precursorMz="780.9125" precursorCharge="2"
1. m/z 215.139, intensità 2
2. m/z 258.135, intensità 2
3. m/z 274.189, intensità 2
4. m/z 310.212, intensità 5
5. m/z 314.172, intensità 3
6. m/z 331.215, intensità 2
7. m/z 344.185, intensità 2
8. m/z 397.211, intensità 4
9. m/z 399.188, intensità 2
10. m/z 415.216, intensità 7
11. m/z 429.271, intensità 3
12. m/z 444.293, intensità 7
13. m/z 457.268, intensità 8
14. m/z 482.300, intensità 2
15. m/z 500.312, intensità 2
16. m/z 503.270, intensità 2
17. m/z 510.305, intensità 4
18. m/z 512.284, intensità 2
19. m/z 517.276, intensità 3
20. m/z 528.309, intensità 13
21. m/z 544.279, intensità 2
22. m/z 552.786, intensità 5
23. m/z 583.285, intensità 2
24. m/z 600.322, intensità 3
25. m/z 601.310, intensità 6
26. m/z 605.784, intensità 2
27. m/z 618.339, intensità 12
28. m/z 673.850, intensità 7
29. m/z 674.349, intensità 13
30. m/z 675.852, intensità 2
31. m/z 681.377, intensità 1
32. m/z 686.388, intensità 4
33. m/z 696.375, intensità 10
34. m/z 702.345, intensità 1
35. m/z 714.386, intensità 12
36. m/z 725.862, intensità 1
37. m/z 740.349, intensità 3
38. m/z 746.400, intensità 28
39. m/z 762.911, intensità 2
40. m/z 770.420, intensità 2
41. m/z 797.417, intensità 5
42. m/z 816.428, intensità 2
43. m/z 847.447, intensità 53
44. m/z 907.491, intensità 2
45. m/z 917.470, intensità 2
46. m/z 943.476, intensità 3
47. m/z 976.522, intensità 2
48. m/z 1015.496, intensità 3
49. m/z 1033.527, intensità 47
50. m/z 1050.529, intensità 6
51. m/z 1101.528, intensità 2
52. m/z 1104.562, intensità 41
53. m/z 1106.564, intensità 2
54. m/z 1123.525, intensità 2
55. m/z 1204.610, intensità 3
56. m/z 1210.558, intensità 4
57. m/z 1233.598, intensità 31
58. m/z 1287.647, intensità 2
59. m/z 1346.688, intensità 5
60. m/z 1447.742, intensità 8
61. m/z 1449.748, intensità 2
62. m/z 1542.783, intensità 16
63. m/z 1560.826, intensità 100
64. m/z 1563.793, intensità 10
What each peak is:
215.139  b2
274.189  y2
310.212  b3-H2O
314.172  internal IEA
344.185  internal TIE
415.216  y7-H2O^2+
429.271  a4
444.293  y4
457.268  b4
500.312  a5
517.276  y8^2+
528.309  b5
544.279  y9-NH3^2+
552.786  y9^2+
601.310  y5-NH3
618.339  y5
673.850  y11^2+
686.388  a6
696.375  b6-H2O
714.386  b6
746.400  y6
797.417  b7-H2O
847.447  y7
943.476  b8
1033.527  y8
1104.562  y9
1233.598  y10
1287.647  b11
1346.688  y11
1447.742  y12
1560.826  precursor
First choice: ITIEAWTQC(pam)GLVR
Confidence: 90%
Close rivals: n/a
Mods: propionamide on C9 | Bond coverage: 10 of 12 | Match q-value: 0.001

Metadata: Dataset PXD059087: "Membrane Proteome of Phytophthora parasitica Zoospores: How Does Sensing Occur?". Sampled organism(s): Phytophthora nicotianae. Sample details: material: zoospore cell body membrane fraction; time: zoospore stage; medium: V8 liquid medium, then 2% water agar for 7 days, zoospores released in water; extract: membrane-enriched (Mem-PER), SDS-PAGE gel band in-gel tryptic digest. The peptides result from digestion with trypsin. Mass spectrometer used: timsTOF Pro.